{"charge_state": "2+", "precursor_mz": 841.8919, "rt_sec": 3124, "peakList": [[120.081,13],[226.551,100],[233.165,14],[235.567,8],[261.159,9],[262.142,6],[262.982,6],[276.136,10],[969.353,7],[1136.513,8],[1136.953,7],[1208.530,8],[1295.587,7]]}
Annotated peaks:
120.081,imm. F
233.165,a2
261.159,b2
262.142,y2
1136.513,y10
Assignment: IFQSASDLDDTVEDK
Probability correct: 60%
Measured neutral mass: 1681.769 Da

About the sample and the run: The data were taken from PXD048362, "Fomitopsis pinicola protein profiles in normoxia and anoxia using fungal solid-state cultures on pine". Sample: Fomitopsis pinicola. The digesting enzyme was trypsin. MS used: Orbitrap Exploris 480.